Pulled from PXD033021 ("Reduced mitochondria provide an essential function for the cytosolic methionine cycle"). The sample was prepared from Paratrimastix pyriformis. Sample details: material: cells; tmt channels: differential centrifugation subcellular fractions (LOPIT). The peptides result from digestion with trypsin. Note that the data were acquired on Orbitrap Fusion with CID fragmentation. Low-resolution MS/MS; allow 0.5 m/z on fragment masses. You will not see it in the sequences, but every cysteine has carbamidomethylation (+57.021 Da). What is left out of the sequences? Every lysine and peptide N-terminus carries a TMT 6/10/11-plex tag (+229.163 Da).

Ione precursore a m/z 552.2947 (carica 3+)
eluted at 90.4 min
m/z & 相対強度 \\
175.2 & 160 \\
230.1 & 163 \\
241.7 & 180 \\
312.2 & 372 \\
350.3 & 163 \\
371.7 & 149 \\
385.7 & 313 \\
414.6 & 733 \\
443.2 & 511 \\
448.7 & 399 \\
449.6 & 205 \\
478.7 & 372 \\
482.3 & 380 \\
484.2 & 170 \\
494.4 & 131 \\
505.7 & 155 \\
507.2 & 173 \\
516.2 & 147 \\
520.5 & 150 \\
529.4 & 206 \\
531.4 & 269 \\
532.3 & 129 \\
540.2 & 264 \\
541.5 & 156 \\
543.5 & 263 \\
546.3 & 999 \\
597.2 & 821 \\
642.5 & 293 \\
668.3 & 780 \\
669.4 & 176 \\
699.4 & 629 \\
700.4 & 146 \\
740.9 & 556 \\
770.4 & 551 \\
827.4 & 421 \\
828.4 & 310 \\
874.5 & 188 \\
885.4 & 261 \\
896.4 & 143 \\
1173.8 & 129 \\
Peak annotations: 546.3 (parent-H2O^3), 597.2 (y5), 668.3 (y6), 414.6 (y7^2 or b6^2), 699.4 (b4), 740.9 (b12^2), 770.4 (b5), 443.2 (y8^2), 827.4 (b6), 482.3 (y4), 478.7 (y9^2), 312.2 (y2), 642.5 (b3), 885.4 (y8), 529.4 (b2), 241.7 (y4^2), 669.4 (y6+i), 507.2 (y10^2), 350.3 (b4^2), 175.2 (y1), 700.4 (b4+i), 494.4 (b7^2), 1173.8 (b9)
Candidate: LWLGAGCADGIHR
Posterior probability: 99%
Chemical formula: C70[13C]4H116N21[15N]O19S
Precursor error: +0.6 ppm
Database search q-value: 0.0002
From protein: DNA double-strand break repair Rad50 ATPase (PAPYR_7338, A0ABQ8UHA0)
Protein's organism: Paratrimastix pyriformis